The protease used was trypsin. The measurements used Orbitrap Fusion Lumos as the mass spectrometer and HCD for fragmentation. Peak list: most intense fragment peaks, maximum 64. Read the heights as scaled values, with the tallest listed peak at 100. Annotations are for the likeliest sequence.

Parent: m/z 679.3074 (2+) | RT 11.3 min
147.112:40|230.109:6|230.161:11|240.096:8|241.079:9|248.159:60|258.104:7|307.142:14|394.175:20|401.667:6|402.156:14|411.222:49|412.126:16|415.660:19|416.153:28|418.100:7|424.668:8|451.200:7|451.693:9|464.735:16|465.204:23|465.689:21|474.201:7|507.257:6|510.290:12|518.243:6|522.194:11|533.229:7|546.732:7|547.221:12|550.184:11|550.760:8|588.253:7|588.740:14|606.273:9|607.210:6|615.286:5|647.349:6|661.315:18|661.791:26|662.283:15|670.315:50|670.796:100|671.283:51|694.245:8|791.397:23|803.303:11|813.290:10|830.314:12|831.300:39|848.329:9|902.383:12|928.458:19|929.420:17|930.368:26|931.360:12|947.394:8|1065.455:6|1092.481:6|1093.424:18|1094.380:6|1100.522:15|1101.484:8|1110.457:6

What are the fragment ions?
[(147.112, "y(1) +K"), (248.159, "y(2) +T"), (411.222, "y(3) +Y"), (510.290, "y(4) +V"), (647.349, "y(5) +H"), (791.397, "y(7) +GS"), (928.458, "y(8) +H"), (464.735, "y(8)^2+"), (1100.522, "y(10) +GD"), (550.760, "y(10)^2+"), (615.286, "y(11)^2+ +E"), (258.104, "b(2) +QE"), (848.329, "b(8)"), (424.668, "b(8)^2+"), (947.394, "b(9) +V"), (474.201, "b(9)^2+"), (1110.457, "b(10) +Y"), (606.273, "y(11)-H2O^2+"), (240.096, "b(2)-H2O"), (241.079, "b(2)-NH3"), (550.184, "b(5)-NH3"), (607.210, "b(6)-NH3"), (694.245, "b(7)-NH3"), (830.314, "b(8)-H2O"), (831.300, "b(8)-NH3"), (415.660, "b(8)-H2O^2+"), (416.153, "b(8)-NH3^2+"), (930.368, "b(9)-NH3"), (465.689, "b(9)-NH3^2+"), (1093.424, "b(10)-NH3"), (546.732, "b(10)-H2O^2+"), (547.221, "b(10)-NH3^2+"), (230.109, "a(2)"), (670.796, "precursor-NH3^2+")]

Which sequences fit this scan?
QEGDHGSHVYTK 99%

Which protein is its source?
Alpha-2-macroglobulin (A2M, P01023), residues 1136 to 1147.

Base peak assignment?
At m/z 670.796 the ion is precursor-NH3^2+, which denotes the whole peptide after loss of ammonia.

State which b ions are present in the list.
b2, b8, b9 and b10.